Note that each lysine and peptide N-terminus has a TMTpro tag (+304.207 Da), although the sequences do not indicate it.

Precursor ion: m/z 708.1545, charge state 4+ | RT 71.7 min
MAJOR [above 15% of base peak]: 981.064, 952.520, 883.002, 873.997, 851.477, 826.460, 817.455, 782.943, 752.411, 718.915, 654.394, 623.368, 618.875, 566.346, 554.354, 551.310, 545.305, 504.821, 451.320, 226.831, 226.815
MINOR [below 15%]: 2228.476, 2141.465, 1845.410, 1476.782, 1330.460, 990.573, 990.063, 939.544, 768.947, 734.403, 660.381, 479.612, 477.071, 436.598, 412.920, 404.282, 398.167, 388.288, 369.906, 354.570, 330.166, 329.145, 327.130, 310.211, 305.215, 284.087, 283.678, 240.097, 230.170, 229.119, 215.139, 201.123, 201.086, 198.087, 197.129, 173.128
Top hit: VGDKVEAEQSLITVEGDK
Probability correct: 0.99
Runners-up: none
Modifications: only the fixed ones
Elemental formula: C105[13C]21H212N24[15N]6O41
Matched intensity: 82%
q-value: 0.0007
Precursor neutral mass: 2828.589 Da
Residues whose order the peaks leave open: G2-K4
Annotated peaks:
int. SL-CO: 173.128
int. IT-H2O: 197.129
int. EA: 201.086
int. SL: 201.123
int. IT: 215.139
int. VE: 229.119
y2++: 283.678
intact tag: 305.215
int. AEQ: 329.145
int. TVE: 330.166
b1: 404.282
y1: 451.320
b4++: 504.821
b5++: 554.354
y2: 566.346
b6++: 618.875
y3: 623.368
b7++: 654.394
b8++: 718.915
y4-H2O: 734.403
y4: 752.411
b9++: 782.943
b10-H2O++: 817.455
b10++: 826.460
y5: 851.477
b11-H2O++: 873.997
b11++: 883.002
b12++: 939.544
y6: 952.520
b13-H2O++: 981.064
b13++: 990.063
b13++ 13C: 990.573

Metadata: The protease used was trypsin. Acquisition instrument: Orbitrap Fusion Lumos.